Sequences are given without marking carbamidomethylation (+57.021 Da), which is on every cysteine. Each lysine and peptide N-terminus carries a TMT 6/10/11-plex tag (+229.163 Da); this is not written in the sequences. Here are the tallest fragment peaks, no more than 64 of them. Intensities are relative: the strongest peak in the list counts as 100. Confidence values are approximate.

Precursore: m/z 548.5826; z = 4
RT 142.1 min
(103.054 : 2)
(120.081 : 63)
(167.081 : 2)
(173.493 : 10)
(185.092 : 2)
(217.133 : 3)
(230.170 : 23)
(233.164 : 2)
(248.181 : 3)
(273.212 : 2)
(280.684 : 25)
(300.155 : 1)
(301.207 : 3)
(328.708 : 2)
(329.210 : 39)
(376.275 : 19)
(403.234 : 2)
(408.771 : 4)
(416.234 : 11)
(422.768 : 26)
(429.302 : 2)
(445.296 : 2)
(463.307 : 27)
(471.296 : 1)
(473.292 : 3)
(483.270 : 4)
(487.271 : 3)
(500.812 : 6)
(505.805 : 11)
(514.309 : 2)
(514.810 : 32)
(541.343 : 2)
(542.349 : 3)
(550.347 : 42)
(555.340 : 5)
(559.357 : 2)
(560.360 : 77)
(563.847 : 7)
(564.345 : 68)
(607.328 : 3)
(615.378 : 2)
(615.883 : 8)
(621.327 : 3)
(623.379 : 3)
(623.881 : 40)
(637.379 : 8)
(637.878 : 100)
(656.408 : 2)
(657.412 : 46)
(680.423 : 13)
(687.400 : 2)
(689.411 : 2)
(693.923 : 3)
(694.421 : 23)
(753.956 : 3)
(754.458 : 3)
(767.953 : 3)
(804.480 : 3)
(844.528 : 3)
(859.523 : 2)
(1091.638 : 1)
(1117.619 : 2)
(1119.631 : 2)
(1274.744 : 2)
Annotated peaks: 120.081 [immonium F], 167.081 [int. PS-H2O], 185.092 [int. PS], 230.170 [whole tag], 273.212 [a_1], 280.684 [y_3++], 301.207 [b_1], 329.210 [y_4++], 376.275 [y_1], 416.234 [b_2], 422.768 [b_4++], 429.302 [int. AK], 445.296 [y_2-H2O], 463.307 [y_2], 471.296 [b_5++], 487.271 [b_3], 505.805 [b_6-H2O++], 514.810 [b_6++], 542.349 [y_3-H2O], 555.340 [b_7-H2O++], 560.360 [y_3], 564.345 [b_7++], 637.878 [b_8++], 657.412 [y_4], 694.421 [b_9++], 767.953 [b_10++], 804.480 [y_5], 844.528 [b_4], 1274.744 [b_8]
Matches:
  ADAKPSVFIFPPSK	0.99
PTMs: only the fixed ones
Mass error: -0.4 ppm
Explained intensity: 76%
Cleavages seen: 13 of 13
Measured neutral mass: 2190.301 Da

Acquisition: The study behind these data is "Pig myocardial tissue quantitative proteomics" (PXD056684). Species of origin: Sus scrofa domesticus. Conditions of this sample: strain: Large White; material: myocardial tissue. Peptides were generated by digestion with trypsin. Run on Orbitrap Fusion, fragmented with HCD.